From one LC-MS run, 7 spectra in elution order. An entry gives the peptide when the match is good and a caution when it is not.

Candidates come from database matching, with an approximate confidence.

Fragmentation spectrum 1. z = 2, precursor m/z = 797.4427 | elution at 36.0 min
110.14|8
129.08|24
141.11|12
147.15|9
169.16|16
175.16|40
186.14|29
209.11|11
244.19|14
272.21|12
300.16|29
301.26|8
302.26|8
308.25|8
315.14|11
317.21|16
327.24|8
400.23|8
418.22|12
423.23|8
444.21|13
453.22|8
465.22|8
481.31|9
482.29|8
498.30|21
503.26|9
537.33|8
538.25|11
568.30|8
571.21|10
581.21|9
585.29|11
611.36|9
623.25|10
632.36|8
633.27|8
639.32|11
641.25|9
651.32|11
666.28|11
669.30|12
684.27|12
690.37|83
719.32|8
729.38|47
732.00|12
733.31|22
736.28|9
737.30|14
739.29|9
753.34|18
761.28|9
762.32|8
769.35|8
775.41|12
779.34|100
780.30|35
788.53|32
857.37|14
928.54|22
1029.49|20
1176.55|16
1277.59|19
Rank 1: MK(cam)TFTAKPETVKR
How sure: 75%
Lower-ranked matches: nothing close
Labelled peaks:
110.14|8 = ?
129.08|24 = ?
141.11|12 = ?
147.15|9 = ?
169.16|16 = ?
175.16|40 = y1+
186.14|29 = ?
209.11|11 = ?
244.19|14 = ?
272.21|12 = ?
300.16|29 = b2-NH3+
301.26|8 = ?
302.26|8 = ?
308.25|8 = ?
315.14|11 = ?
317.21|16 = b2+
327.24|8 = ?
400.23|8 = b3-H2O+
418.22|12 = b3+
423.23|8 = ?
444.21|13 = ?
453.22|8 = ?
465.22|8 = ?
481.31|9 = ?
482.29|8 = ?
498.30|21 = ?
503.26|9 = y4+
537.33|8 = a4+
538.25|11 = ?
568.30|8 = ?
571.21|10 = ?
581.21|9 = ?
585.29|11 = ?
611.36|9 = ?
623.25|10 = ?
632.36|8 = y5+
633.27|8 = ?
639.32|11 = y11++
641.25|9 = ?
651.32|11 = ?
666.28|11 = b5+
669.30|12 = ?
684.27|12 = ?
690.37|83 = ?
719.32|8 = b6-H2O+
729.38|47 = y6+
732.00|12 = y12++
733.31|22 = ?
736.28|9 = ?
737.30|14 = b6+
739.29|9 = ?
753.34|18 = ?
761.28|9 = ?
762.32|8 = ?
769.35|8 = ?
775.41|12 = ?
779.34|100 = ?
780.30|35 = ?
788.53|32 = precursor-H2O++
857.37|14 = y7+
928.54|22 = y8+
1029.49|20 = y9+
1176.55|16 = y10+
1277.59|19 = y11+

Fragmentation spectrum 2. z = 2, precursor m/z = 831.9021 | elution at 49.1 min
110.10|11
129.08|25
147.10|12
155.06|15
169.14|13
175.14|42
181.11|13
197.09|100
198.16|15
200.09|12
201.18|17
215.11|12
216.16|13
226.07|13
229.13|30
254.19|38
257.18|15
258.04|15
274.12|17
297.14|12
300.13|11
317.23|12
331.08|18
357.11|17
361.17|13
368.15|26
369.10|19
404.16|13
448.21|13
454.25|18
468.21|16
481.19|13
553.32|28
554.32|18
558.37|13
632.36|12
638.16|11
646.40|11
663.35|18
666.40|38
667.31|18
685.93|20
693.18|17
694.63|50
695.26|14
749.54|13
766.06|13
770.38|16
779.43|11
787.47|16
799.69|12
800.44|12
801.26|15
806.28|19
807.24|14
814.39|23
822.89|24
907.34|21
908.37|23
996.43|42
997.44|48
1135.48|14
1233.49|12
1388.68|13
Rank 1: IC(cam)GVC(cam)TTTHAISSVR as its M+1 isotope
How sure: 90%
Lower-ranked matches: nothing close
Modifications: carbamidomethylation on C2 and carbamidomethylation on C5 | Matched intensity: 19% | Bond coverage: 5 of 14
Labelled peaks:
110.10|11 = imm. H
129.08|25 = ?
147.10|12 = ?
155.06|15 = ?
169.14|13 = ?
175.14|42 = y1+
181.11|13 = ?
197.09|100 = ?
198.16|15 = ?
200.09|12 = ?
201.18|17 = ?
215.11|12 = ?
216.16|13 = ?
226.07|13 = ?
229.13|30 = ?
254.19|38 = ?
257.18|15 = ?
258.04|15 = ?
274.12|17 = b2+ or y2+
297.14|12 = ?
300.13|11 = ?
317.23|12 = ?
331.08|18 = b3+
357.11|17 = ?
361.17|13 = y3+
368.15|26 = ?
369.10|19 = ?
404.16|13 = ?
448.21|13 = y4+
454.25|18 = ?
468.21|16 = ?
481.19|13 = ?
553.32|28 = ?
554.32|18 = ?
558.37|13 = ?
632.36|12 = y6+
638.16|11 = ?
646.40|11 = ?
663.35|18 = a6+
666.40|38 = y12++
667.31|18 = ?
685.93|20 = ?
693.18|17 = ?
694.63|50 = y13++ or b13++
695.26|14 = ?
749.54|13 = ?
766.06|13 = ?
770.38|16 = ?
779.43|11 = ?
787.47|16 = ?
799.69|12 = ?
800.44|12 = ?
801.26|15 = ?
806.28|19 = ?
807.24|14 = ?
814.39|23 = ?
822.89|24 = ?
907.34|21 = ?
908.37|23 = ?
996.43|42 = ?
997.44|48 = ?
1135.48|14 = ?
1233.49|12 = ?
1388.68|13 = y13+ or b13+

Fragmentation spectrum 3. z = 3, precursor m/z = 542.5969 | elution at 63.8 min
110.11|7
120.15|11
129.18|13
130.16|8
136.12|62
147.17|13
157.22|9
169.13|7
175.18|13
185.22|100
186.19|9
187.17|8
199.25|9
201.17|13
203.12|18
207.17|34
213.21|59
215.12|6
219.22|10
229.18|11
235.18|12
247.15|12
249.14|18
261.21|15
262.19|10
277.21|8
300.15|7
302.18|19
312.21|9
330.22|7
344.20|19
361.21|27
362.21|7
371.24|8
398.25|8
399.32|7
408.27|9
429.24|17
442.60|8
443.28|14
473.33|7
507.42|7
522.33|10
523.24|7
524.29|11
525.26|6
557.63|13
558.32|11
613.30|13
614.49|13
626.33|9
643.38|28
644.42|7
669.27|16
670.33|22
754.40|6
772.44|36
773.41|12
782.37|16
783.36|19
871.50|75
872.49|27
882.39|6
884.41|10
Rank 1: AYYLTESAIHDWR as its M+1 isotope
How sure: 99%
Lower-ranked matches: nothing close
Modifications: none | Matched intensity: 24% | Bond coverage: 8 of 12
Labelled peaks:
110.11|7 = imm. H
120.15|11 = ?
129.18|13 = ?
130.16|8 = ?
136.12|62 = imm. Y
147.17|13 = ?
157.22|9 = y1-H2O+
169.13|7 = ?
175.18|13 = y1+
185.22|100 = ?
186.19|9 = ?
187.17|8 = ?
199.25|9 = ?
201.17|13 = ?
203.12|18 = ?
207.17|34 = a2+
213.21|59 = ?
215.12|6 = ?
219.22|10 = ?
229.18|11 = ?
235.18|12 = b2+
247.15|12 = ?
249.14|18 = ?
261.21|15 = ?
262.19|10 = ?
277.21|8 = ?
300.15|7 = ?
302.18|19 = ?
312.21|9 = ?
330.22|7 = ?
344.20|19 = y2-NH3+
361.21|27 = y2+
362.21|7 = ?
371.24|8 = b6++
398.25|8 = b3+
399.32|7 = ?
408.27|9 = ?
429.24|17 = ?
442.60|8 = y7++
443.28|14 = ?
473.33|7 = ?
507.42|7 = y8++
522.33|10 = ?
523.24|7 = ?
524.29|11 = ?
525.26|6 = ?
557.63|13 = y9++
558.32|11 = ?
613.30|13 = y4+
614.49|13 = ?
626.33|9 = ?
643.38|28 = ?
644.42|7 = ?
669.27|16 = ?
670.33|22 = ?
754.40|6 = ?
772.44|36 = ?
773.41|12 = ?
782.37|16 = ?
783.36|19 = ?
871.50|75 = ?
872.49|27 = ?
882.39|6 = ?
884.41|10 = y7+

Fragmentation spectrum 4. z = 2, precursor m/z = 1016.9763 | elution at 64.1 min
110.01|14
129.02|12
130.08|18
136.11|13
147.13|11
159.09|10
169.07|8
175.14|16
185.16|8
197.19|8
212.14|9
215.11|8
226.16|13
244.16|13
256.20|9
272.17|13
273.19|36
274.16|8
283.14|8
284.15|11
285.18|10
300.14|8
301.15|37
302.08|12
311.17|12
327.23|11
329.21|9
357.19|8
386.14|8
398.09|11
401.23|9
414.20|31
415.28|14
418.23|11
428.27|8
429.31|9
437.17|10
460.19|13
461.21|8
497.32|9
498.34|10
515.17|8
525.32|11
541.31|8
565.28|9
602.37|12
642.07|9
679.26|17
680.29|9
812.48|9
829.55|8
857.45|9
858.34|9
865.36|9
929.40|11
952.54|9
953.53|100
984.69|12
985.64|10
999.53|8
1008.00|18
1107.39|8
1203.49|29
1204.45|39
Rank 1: NWLTADGAPGPSGEGGFAAEK as its M+1 isotope
How sure: 99%
Lower-ranked matches: nothing close
Modifications: none | Matched intensity: 40% | Bond coverage: 11 of 20
Labelled peaks:
110.01|14 = ?
129.02|12 = y1-H2O+
130.08|18 = y1-NH3+
136.11|13 = ?
147.13|11 = y1+
159.09|10 = imm. W
169.07|8 = ?
175.14|16 = ?
185.16|8 = ?
197.19|8 = ?
212.14|9 = ?
215.11|8 = ?
226.16|13 = ?
244.16|13 = ?
256.20|9 = ?
272.17|13 = ?
273.19|36 = a2+
274.16|8 = ?
283.14|8 = b2-H2O+
284.15|11 = b2-NH3+
285.18|10 = ?
300.14|8 = ?
301.15|37 = b2+
302.08|12 = ?
311.17|12 = ?
327.23|11 = ?
329.21|9 = y3-H2O+
357.19|8 = ?
386.14|8 = a3+
398.09|11 = ?
401.23|9 = y4-NH3+
414.20|31 = b3+
415.28|14 = ?
418.23|11 = y4+
428.27|8 = ?
429.31|9 = ?
437.17|10 = ?
460.19|13 = ?
461.21|8 = ?
497.32|9 = b4-H2O+
498.34|10 = b4-NH3+
515.17|8 = b4+
525.32|11 = y11++
541.31|8 = ?
565.28|9 = y5+
602.37|12 = y13++
642.07|9 = ?
679.26|17 = y7+
680.29|9 = y7+ isotope
812.48|9 = ?
829.55|8 = b8+
857.45|9 = ?
858.34|9 = ?
865.36|9 = y9+
929.40|11 = ?
952.54|9 = y10+
953.53|100 = ?
984.69|12 = ?
985.64|10 = ?
999.53|8 = ?
1008.00|18 = ?
1107.39|8 = ?
1203.49|29 = y13+
1204.45|39 = ?

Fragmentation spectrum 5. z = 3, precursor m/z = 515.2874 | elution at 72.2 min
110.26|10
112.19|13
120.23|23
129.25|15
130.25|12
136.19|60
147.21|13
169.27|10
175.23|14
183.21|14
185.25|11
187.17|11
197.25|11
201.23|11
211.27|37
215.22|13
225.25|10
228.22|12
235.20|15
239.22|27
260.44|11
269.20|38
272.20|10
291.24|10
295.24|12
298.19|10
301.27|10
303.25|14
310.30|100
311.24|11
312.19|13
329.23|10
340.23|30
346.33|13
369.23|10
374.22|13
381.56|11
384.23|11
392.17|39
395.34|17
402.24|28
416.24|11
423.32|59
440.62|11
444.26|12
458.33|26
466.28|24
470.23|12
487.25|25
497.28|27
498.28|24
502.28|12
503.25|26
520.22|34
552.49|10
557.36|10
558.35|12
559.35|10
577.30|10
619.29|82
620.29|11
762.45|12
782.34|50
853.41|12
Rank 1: (+26)-VLALPGNAYVQTGSK
How sure: 90%
Lower-ranked matches: nothing close
Modifications: an acetaldehyde adduct on the N-terminus | Precursor mass error: -0.1 ppm | Matched intensity: 45% | Bond coverage: 10 of 14
Labelled peaks:
110.26|10 = ?
112.19|13 = ?
120.23|23 = ?
129.25|15 = ?
130.25|12 = ?
136.19|60 = imm. Y
147.21|13 = y1+
169.27|10 = ?
175.23|14 = ?
183.21|14 = ?
185.25|11 = ?
187.17|11 = ?
197.25|11 = ?
201.23|11 = ?
211.27|37 = a2+
215.22|13 = ?
225.25|10 = ?
228.22|12 = ?
235.20|15 = ?
239.22|27 = b2+
260.44|11 = ?
269.20|38 = ?
272.20|10 = ?
291.24|10 = y3+
295.24|12 = ?
298.19|10 = ?
301.27|10 = ?
303.25|14 = ?
310.30|100 = b3+ or y6++
311.24|11 = ?
312.19|13 = ?
329.23|10 = ?
340.23|30 = ?
346.33|13 = b7++
369.23|10 = ?
374.22|13 = ?
381.56|11 = ?
384.23|11 = ?
392.17|39 = y4+
395.34|17 = ?
402.24|28 = ?
416.24|11 = ?
423.32|59 = b4+
440.62|11 = ?
444.26|12 = ?
458.33|26 = ?
466.28|24 = ?
470.23|12 = ?
487.25|25 = ?
497.28|27 = ?
498.28|24 = ?
502.28|12 = b5-H2O+ or y5-H2O+
503.25|26 = ?
520.22|34 = y5+
552.49|10 = ?
557.36|10 = ?
558.35|12 = ?
559.35|10 = ?
577.30|10 = b6+
619.29|82 = y6+
620.29|11 = y6+ isotope
762.45|12 = b8+
782.34|50 = y7+
853.41|12 = y8+

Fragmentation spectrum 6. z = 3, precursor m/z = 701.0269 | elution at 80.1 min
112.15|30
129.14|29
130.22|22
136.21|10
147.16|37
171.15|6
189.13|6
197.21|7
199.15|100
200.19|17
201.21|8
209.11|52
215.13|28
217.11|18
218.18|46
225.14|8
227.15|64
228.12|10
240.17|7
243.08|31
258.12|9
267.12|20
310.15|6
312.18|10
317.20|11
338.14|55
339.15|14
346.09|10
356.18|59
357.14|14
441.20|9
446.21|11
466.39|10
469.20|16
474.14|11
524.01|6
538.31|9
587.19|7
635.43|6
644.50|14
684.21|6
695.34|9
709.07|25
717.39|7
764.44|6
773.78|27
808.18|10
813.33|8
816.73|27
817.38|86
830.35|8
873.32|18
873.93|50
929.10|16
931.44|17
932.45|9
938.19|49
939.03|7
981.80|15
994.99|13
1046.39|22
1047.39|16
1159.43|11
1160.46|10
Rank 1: (+26)-ISELSEEQIDTLRDEVAK
How sure: 90%
Lower-ranked matches: nothing close
Modifications: an acetaldehyde adduct on the N-terminus | Precursor mass error: +0.1 ppm | Matched intensity: 68% | Bond coverage: 15 of 17
Labelled peaks:
112.15|30 = a1+
129.14|29 = y1-H2O+
130.22|22 = ?
136.21|10 = ?
147.16|37 = y1+
171.15|6 = ?
189.13|6 = ?
197.21|7 = ?
199.15|100 = a2+
200.19|17 = ?
201.21|8 = ?
209.11|52 = b2-H2O+
215.13|28 = ?
217.11|18 = ?
218.18|46 = y2+
225.14|8 = ?
227.15|64 = b2+
228.12|10 = ?
240.17|7 = ?
243.08|31 = ?
258.12|9 = ?
267.12|20 = ?
310.15|6 = ?
312.18|10 = ?
317.20|11 = y3+
338.14|55 = b3-H2O+
339.15|14 = ?
346.09|10 = ?
356.18|59 = b3+
357.14|14 = b3+ isotope
441.20|9 = ?
446.21|11 = y4+
466.39|10 = y8++
469.20|16 = b4+
474.14|11 = ?
524.01|6 = y9++
538.31|9 = b5-H2O+
587.19|7 = ?
635.43|6 = y11-H2O++
644.50|14 = y11++
684.21|6 = ?
695.34|9 = precursor-H2O+++
709.07|25 = y12++
717.39|7 = y6+
764.44|6 = y13-H2O++
773.78|27 = y13++
808.18|10 = ?
813.33|8 = ?
816.73|27 = ?
817.38|86 = y14++
830.35|8 = y7+
873.32|18 = ?
873.93|50 = y15++
929.10|16 = y16-H2O++
931.44|17 = y8+
932.45|9 = y8+ isotope
938.19|49 = y16++
939.03|7 = ?
981.80|15 = y17++
994.99|13 = ?
1046.39|22 = ?
1047.39|16 = ?
1159.43|11 = ?
1160.46|10 = ?

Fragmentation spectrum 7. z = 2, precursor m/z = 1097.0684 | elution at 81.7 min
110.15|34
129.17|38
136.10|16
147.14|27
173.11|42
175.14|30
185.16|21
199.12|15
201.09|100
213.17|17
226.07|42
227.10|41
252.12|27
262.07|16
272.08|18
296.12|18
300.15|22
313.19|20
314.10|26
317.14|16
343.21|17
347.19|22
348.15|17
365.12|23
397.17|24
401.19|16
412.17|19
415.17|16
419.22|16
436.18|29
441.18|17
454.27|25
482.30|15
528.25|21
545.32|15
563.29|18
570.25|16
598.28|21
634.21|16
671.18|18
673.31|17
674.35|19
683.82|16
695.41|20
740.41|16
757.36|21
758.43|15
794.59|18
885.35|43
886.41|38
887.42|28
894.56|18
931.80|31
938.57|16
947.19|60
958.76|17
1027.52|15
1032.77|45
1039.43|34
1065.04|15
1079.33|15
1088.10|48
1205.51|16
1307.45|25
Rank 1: TVVPESTLC(cam)GPEQVLQHLGK as its M+1 isotope
How sure: 70%
Lower-ranked matches: TVVPESTLC(cam)GPEQ(deam)VLQHLGK, probability 20%
The extra dalton could be deamidation or an isotope peak.
Labelled peaks for the leading candidate:
110.15|34 = imm. H
129.17|38 = y1-H2O+
136.10|16 = ?
147.14|27 = y1+
173.11|42 = a2+
175.14|30 = ?
185.16|21 = ?
199.12|15 = ?
201.09|100 = b2+
213.17|17 = ?
226.07|42 = ?
227.10|41 = ?
252.12|27 = ?
262.07|16 = ?
272.08|18 = a3+
296.12|18 = ?
300.15|22 = b3+
313.19|20 = ?
314.10|26 = ?
317.14|16 = y3+
343.21|17 = ?
347.19|22 = ?
348.15|17 = ?
365.12|23 = ?
397.17|24 = b4+
401.19|16 = ?
412.17|19 = ?
415.17|16 = ?
419.22|16 = ?
436.18|29 = y4-H2O+
441.18|17 = ?
454.27|25 = y4+
482.30|15 = ?
528.25|21 = ?
545.32|15 = ?
563.29|18 = ?
570.25|16 = ?
598.28|21 = ?
634.21|16 = ?
671.18|18 = ?
673.31|17 = ?
674.35|19 = ?
683.82|16 = ?
695.41|20 = y6+
740.41|16 = ?
757.36|21 = ?
758.43|15 = ?
794.59|18 = y7+
885.35|43 = ?
886.41|38 = ?
887.42|28 = ?
894.56|18 = ?
931.80|31 = ?
938.57|16 = ?
947.19|60 = y17++
958.76|17 = ?
1027.52|15 = ?
1032.77|45 = ?
1039.43|34 = ?
1065.04|15 = ?
1079.33|15 = ?
1088.10|48 = ?
1205.51|16 = y11+
1307.45|25 = ?

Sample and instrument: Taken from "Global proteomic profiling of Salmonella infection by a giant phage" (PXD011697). Sample from Salmonella phage SPN3US. Sample conditions: material: cells; medium: M9CA medium with glucose. For digestion, trypsin was used. Analysis was carried out on Orbitrap Fusion Lumos. Low-resolution MS/MS; allow 0.5 m/z on fragment masses.